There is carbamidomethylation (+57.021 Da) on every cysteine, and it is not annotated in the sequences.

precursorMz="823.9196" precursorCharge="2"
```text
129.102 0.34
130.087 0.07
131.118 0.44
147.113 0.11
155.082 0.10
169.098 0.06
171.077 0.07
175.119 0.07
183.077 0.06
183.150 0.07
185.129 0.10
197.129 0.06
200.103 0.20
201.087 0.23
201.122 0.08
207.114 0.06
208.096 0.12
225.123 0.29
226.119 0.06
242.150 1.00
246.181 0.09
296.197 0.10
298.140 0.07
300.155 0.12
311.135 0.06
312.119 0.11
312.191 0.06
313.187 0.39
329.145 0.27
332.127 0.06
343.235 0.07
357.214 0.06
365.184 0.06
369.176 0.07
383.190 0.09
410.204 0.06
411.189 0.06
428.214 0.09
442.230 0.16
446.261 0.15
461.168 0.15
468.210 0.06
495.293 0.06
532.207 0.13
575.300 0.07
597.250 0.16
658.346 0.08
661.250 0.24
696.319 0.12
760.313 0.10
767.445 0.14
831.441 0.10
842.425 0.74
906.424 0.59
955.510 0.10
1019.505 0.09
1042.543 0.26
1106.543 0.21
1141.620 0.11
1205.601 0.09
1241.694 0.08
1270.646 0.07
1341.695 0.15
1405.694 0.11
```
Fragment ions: y1 +K (147.11), y2 +V (246.18), y4 +AE (446.26), y5 +E (575.30), y8 +PSM(+15.99) (906.42), y9 +L (1019.51), y10 +S (1106.54), y11 +V (1205.60), y13 +AE (1405.69), b2 +IQ (242.15), b3 +A (313.19), b4 +E (442.23), y1-18 (129.10), y1-17 (130.09), y3-18 (357.21), y8-64 (842.43), y9-64 (955.51), y10-64 (1042.54), y12-64 (1270.65), y13-64 (1341.70), b2-17 (225.12), int(AEV) (300.16), int(QAE-18) (311.14), int(QAE) (329.15), int(PSM(+15.99)) (332.13), int(QAEV) (428.21), int(PSM(+15.99)E) (461.17), int(PSM(+15.99)EA) (532.21), int(PSM(+15.99)EAE) (661.25)
First choice: IQAEVSLPSM(+15.99)EAEVK (prob. 99%)
Theoretical neutral mass: 1645.8233 Da
Error: +0.8 ppm
Intensity explained: 64%
Backbone bonds with an ion: 10 of 14
Source protein: PDZ domain-containing protein (ALPK3, A0ABI7XKR1)
Taxon: Felis catus
Observed mass: 1645.825 Da

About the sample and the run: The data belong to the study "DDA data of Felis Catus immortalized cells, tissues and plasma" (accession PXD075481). The sample under study is from Felis catus. The sample: material: brain tissue; health: healthy. Peptides were produced with trypsin as the protease. For these measurements the instrument was Q Exactive HF and fragmentation was done by HCD.